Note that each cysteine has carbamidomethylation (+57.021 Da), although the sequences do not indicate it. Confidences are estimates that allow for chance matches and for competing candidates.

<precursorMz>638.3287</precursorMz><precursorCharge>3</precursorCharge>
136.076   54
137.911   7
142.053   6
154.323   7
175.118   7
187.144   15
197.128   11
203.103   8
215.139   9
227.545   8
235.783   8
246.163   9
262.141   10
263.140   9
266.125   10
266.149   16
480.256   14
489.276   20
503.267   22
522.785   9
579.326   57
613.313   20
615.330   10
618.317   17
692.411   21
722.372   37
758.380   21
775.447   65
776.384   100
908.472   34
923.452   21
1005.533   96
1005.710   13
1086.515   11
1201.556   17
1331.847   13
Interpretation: LTPTSVLDYFGTESVQR
Estimated probability: 0.99
Could also be: none found
Elemental formula: C85H133N21O29 | Share of listed intensity explained: 40%
Fragment annotation:
136.076   54 <Imm-Y>
137.911   7 <?>
142.053   6 <?>
154.323   7 <?>
175.118   7 <y1>
187.144   15 <a2>
197.128   11 <b2-H2O>
203.103   8 <?>
215.139   9 <b2>
227.545   8 <?>
235.783   8 <?>
246.163   9 <?>
262.141   10 <?>
263.140   9 <?>
266.125   10 <?>
266.149   16 <?>
480.256   14 <?>
489.276   20 <y4>
503.267   22 <?>
522.785   9 <?>
579.326   57 <?>
613.313   20 <int. PTSVLD>
615.330   10 <?>
618.317   17 <y5>
692.411   21 <?>
722.372   37 <?>
758.380   21 <y7-H2O>
775.447   65 <?>
776.384   100 <y7>
908.472   34 <?>
923.452   21 <y8>
1005.533   96 <?>
1005.710   13 <?>
1086.515   11 <y9>
1201.556   17 <y10>
1331.847   13 <?>
Probably mixed in: HQTLVLTLPSVAFLEDK, charge 3, m/z 637.69; its peaks: 262.141 y2 | 266.125 b2 | 480.256 b4 | 579.326 b5 | 722.372 y6 | 908.472 y8

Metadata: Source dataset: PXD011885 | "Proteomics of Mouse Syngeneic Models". Material from Mus musculus was analysed. The sample: strain: LLCsr; tumor type: lung cancer; extract: membrane-enriched fraction. Enzyme used for proteolysis: trypsin. Peptides were fragmented with HCD and the spectra were recorded on Q Exactive.